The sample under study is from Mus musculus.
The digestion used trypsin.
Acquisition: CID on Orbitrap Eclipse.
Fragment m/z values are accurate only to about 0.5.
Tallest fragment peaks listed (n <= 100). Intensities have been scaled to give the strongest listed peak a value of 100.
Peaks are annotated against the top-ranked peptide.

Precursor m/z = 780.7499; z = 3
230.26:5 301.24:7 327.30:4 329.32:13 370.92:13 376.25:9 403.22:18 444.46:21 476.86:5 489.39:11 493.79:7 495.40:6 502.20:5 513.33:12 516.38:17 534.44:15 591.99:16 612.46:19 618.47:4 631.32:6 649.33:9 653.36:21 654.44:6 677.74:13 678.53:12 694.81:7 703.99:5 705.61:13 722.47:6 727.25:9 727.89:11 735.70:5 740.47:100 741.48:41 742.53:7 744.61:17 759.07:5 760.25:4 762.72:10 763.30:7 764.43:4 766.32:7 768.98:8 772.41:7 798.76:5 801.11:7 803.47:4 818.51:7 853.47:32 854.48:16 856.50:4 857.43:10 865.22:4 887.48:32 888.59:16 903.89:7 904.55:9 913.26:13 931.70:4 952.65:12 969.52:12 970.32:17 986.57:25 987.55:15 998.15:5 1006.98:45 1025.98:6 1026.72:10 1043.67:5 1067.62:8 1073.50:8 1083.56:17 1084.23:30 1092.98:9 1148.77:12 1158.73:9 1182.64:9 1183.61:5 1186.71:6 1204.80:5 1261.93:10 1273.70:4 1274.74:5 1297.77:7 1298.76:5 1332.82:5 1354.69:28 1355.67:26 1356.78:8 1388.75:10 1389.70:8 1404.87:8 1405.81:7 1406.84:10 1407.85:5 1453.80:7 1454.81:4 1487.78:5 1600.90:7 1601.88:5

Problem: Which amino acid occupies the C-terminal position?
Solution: Residue: arginine (R).

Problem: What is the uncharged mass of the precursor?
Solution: 2339.228 Da, the result of (m/z minus 1.00728) times 3.

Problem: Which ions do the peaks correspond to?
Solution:
m/z 403.22: y3 +LDR
m/z 516.38: y4 +I
m/z 653.36: y5 +H
m/z 327.30: y5++
m/z 853.47: y7 +LS
m/z 952.65: y8 +V
m/z 476.86: y8++
m/z 1067.62: y9 +D
m/z 1182.64: y10 +D
m/z 591.99: y10++
m/z 1297.77: y11 +D
m/z 649.33: y11++
m/z 1354.69: y12 +G
m/z 677.74: y12++
m/z 1453.80: y13 +V
m/z 727.25: y13++
m/z 1006.98: y18++
m/z 329.32: b1 +(+229.16)-V
m/z 513.33: b3 +PS
m/z 612.46: b4 +V
m/z 887.48: b6 +QF
m/z 444.46: b6++
m/z 986.57: b7 +V
m/z 1043.67: b8 +G
m/z 1158.73: b9 +D
m/z 1273.70: b10 +D
m/z 1388.75: b11 +D
m/z 694.81: b11++
m/z 1487.78: b12 +V
m/z 744.61: b12++
m/z 913.26: b15++ +LSH
m/z 1025.98: b17++ +IL
m/z 1083.56: b18++ +D
m/z 495.40: b3-H2O
m/z 301.24: a1
m/z 370.92: y6++ or b5++
m/z 534.44: y9++ or y14+++
m/z 740.47: y6 or b5
m/z 969.52: b16++ or b7-NH3
m/z 654.44: y5 13C
m/z 854.48: y7 13C
m/z 888.59: b6 13C
m/z 987.55: b7 13C
m/z 1183.61: y10 13C
m/z 1298.76: y11 13C
m/z 1355.67: y12 13C
m/z 1389.70: b11 13C
m/z 1454.81: y13 13C

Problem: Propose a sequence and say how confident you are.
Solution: (+229.16)-VPSVQFVGDDDVLSHILDR 99%